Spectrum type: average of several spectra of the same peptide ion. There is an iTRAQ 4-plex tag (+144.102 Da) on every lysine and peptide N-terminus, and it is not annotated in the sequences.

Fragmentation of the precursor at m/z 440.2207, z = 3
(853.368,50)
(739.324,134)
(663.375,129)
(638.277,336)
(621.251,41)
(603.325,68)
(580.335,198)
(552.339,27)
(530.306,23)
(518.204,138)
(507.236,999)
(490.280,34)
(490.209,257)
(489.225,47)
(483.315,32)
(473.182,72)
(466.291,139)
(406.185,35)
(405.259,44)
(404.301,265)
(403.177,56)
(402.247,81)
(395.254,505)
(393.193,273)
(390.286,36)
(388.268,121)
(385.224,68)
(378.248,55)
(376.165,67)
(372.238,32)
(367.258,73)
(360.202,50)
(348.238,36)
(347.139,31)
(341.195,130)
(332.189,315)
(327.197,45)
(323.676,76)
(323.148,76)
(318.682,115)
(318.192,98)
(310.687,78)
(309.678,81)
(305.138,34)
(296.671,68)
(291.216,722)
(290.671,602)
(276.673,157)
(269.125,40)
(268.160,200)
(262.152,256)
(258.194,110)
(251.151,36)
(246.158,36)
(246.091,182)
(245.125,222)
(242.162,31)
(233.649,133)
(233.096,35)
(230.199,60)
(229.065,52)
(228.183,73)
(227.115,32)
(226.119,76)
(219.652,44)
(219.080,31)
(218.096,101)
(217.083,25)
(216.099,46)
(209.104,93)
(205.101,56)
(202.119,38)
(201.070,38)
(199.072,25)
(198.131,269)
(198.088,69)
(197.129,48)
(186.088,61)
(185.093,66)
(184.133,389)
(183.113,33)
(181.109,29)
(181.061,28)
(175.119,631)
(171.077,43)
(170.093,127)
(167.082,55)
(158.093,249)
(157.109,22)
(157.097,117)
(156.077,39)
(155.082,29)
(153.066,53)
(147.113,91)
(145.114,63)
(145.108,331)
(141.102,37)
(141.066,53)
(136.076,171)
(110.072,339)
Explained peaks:
mz,ion
110.072,imm H
145.108,tag ion
157.109,y1-H2O
158.093,y1-NH3
175.119,y1
181.109,internal HA-CO
186.088,internal AN
198.088,internal NT-H2O
198.131,b2++
201.070,internal MS-H2O
205.101,internal TM-CO
209.104,internal HA
216.099,internal NT
218.096,internal MN-CO
219.080,internal MS
230.199,a1
233.096,internal TM
233.649,b3++
245.125,y2-NH3
246.091,internal MN
258.194,b1
262.152,y2
290.671,b4++
323.148,internal HAN
332.189,b5-H2O++
341.195,b5++
347.139,internal NTM
367.258,a2
376.165,y3-NH3
393.193,y3
395.254,b2
466.291,b3
489.225,y4-H2O
490.209,y4-NH3
507.236,y4
552.339,a4
580.335,b4
621.251,y5-NH3
638.277,y5
663.375,b5-H2O
739.324,y6
853.368,y7
Possible peptides:
- IHANTMNMSR [0.99]
Formula: C50[13C]3H91N18[15N]O16S2
Monoisotopic mass: 1317.6404 Da
Order not fixed by the main ion series: none

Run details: This sample is of Plasmodium falciparum origin. Peptides were fragmented with HCD.